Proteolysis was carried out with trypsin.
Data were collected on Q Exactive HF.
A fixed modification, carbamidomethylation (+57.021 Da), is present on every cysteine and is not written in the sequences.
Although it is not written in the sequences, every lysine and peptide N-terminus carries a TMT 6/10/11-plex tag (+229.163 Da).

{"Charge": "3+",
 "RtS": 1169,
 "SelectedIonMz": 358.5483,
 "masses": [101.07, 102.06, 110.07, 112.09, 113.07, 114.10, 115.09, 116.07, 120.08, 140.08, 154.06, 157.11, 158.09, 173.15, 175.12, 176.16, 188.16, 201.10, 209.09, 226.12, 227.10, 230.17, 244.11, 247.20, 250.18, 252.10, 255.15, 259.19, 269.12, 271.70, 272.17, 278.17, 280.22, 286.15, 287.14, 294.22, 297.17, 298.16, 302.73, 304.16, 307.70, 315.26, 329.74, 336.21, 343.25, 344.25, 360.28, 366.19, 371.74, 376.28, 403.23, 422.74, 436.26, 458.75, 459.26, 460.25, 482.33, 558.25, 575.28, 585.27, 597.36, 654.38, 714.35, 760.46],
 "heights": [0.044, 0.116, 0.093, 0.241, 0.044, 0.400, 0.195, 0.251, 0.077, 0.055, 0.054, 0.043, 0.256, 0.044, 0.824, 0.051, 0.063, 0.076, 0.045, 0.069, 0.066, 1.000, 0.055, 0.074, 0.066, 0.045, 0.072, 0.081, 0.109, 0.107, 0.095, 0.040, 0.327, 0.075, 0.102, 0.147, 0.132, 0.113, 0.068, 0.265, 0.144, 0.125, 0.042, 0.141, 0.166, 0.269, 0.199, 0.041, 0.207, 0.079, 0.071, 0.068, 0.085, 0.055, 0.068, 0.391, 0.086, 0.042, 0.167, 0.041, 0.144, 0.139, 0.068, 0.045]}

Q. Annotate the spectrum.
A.
230.17  whole tag
175.12  y1
460.25  y4
304.16  y2
158.09  y1-NH3
112.09  Imm-R-NH3
575.28  y5
343.25  b1
597.36  b3-NH3
307.70  b3^2
336.21  b4^2
654.38  b4-NH3
315.26  a1
102.06  Imm-E
287.14  y2-NH3
482.33  b2-NH3
286.15  y2-H2O
403.23  y3
714.35  y6-NH3
250.18  b2^2
157.11  y1-H2O
558.25  y5-NH3
366.19  y6^2

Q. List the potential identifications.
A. LRDGVER
Chance of being right: 0.99
Could also be: none found

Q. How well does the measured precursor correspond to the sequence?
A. The calculated value is m/z 358.5470, and the resulting error is +3.6 ppm.